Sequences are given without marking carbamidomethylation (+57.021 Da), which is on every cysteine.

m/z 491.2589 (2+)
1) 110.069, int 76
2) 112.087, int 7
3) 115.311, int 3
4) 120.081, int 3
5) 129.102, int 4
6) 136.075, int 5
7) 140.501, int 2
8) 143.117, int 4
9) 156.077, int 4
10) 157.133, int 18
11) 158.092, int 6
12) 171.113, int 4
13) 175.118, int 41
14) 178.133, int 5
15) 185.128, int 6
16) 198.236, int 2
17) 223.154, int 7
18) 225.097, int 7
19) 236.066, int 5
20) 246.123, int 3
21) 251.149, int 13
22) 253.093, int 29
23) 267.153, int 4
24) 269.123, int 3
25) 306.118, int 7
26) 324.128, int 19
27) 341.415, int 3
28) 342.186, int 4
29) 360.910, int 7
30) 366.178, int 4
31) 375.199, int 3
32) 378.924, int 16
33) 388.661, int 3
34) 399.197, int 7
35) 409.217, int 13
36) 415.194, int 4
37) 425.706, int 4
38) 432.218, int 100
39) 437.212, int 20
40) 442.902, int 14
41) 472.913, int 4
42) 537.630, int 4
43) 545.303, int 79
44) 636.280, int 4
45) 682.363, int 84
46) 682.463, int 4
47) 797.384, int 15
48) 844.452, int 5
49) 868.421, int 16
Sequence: IADHLGAER
Estimated probability: 99%
Mods: none | Formula: C41H68N14O14 | Monoisotopic mass: 980.5039 Da | Precursor error: -0.7 ppm | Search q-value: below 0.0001 | Precursor neutral mass: 980.503 Da
Marked peaks:
1) 110.069, int 76 = immonium H
2) 112.087, int 7 = immonium R-NH3
3) 115.311, int 3 = ?
4) 120.081, int 3 = ?
5) 129.102, int 4 = ?
6) 136.075, int 5 = ?
7) 140.501, int 2 = ?
8) 143.117, int 4 = internal LG-CO
9) 156.077, int 4 = ?
10) 157.133, int 18 = a2
11) 158.092, int 6 = y1-NH3
12) 171.113, int 4 = internal LG
13) 175.118, int 41 = y1
14) 178.133, int 5 = ?
15) 185.128, int 6 = b2
16) 198.236, int 2 = ?
17) 223.154, int 7 = internal HL-CO
18) 225.097, int 7 = internal DH-CO
19) 236.066, int 5 = ?
20) 246.123, int 3 = ?
21) 251.149, int 13 = internal HL
22) 253.093, int 29 = internal DH
23) 267.153, int 4 = ?
24) 269.123, int 3 = ?
25) 306.118, int 7 = ?
26) 324.128, int 19 = internal ADH
27) 341.415, int 3 = ?
28) 342.186, int 4 = ?
29) 360.910, int 7 = ?
30) 366.178, int 4 = internal DHL
31) 375.199, int 3 = y3
32) 378.924, int 16 = ?
33) 388.661, int 3 = ?
34) 399.197, int 7 = y7²⁺
35) 409.217, int 13 = a4
36) 415.194, int 4 = y4-NH3
37) 425.706, int 4 = y8-H2O²⁺
38) 432.218, int 100 = y4
39) 437.212, int 20 = b4
40) 442.902, int 14 = ?
41) 472.913, int 4 = ?
42) 537.630, int 4 = ?
43) 545.303, int 79 = y5
44) 636.280, int 4 = ?
45) 682.363, int 84 = y6
46) 682.463, int 4 = ?
47) 797.384, int 15 = y7
48) 844.452, int 5 = ?
49) 868.421, int 16 = y8

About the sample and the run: Sample details: material: cell pellet. Cleavage enzyme: trypsin. What were the spectra measured on? Q Exactive.